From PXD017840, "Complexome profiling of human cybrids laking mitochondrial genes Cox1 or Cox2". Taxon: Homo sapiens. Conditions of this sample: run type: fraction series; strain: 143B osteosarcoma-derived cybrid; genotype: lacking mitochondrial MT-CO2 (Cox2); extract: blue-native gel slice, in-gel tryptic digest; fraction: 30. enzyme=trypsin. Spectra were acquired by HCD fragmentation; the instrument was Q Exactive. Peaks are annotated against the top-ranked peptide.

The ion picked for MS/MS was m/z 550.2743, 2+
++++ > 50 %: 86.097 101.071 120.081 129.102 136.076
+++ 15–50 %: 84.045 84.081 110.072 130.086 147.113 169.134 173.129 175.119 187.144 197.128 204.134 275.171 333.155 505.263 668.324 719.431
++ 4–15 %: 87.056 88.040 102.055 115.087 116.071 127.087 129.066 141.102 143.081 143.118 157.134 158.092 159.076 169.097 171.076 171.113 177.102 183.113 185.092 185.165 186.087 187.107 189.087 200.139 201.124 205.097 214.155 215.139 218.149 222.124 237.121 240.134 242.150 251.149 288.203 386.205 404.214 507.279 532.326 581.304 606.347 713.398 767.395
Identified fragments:
- 84.045: Imm-Q-NH3
- 84.081: Imm-K-NH3
- 101.071: Imm-Q
- 120.081: Imm-F
- 129.102: y1-H2O
- 130.086: y1-NH3
- 136.076: Imm-Y
- 147.113: y1
- 177.102: a2
- 200.139: y2-H2O
- 201.124: y2-NH3
- 205.097: b2
- 218.149: y2
- 333.155: b3
- 386.205: y3-H2O
- 404.214: y3
- 505.263: y4
- 668.324: y5
- 767.395: y6
Putative peptide: FGQVYTE(+57.02)AK
Probability correct: 75%